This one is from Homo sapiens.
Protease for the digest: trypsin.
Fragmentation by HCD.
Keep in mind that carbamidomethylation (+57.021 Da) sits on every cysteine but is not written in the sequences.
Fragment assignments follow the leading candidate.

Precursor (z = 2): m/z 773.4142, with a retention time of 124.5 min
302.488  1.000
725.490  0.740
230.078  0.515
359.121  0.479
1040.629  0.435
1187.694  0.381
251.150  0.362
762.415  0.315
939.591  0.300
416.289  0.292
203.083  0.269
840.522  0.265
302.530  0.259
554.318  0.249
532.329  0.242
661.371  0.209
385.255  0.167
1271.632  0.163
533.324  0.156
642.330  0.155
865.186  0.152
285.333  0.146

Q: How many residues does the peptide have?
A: It has 14 residues.

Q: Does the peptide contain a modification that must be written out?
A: No, none.

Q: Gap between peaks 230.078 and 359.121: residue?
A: With a residue mass of 129.043, glutamate (E) matches the gap of 129.043.

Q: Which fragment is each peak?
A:
- 416.289: y4
- 725.490: y7 +PVL
- 840.522: y8 +D
- 939.591: y9 +V
- 1040.629: y10 +T
- 1187.694: y11 +F
- 230.078: b2 +DN
- 359.121: b3 +E

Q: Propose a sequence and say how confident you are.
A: DNEFTVDPVLGLVK (99%)

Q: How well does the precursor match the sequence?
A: The theoretical m/z is 773.4116, which gives an error of +3.4 ppm.

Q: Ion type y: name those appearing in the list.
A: y4, y7, y8, y9, y10 and y11.

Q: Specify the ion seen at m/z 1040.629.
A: m/z 1040.629 = y10; the last 10 residues (TVDPVLGLVK), charge 1+.

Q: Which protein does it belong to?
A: Protocadherin Fat 3 (FAT3, Q8TDW7), residues 3386 to 3399.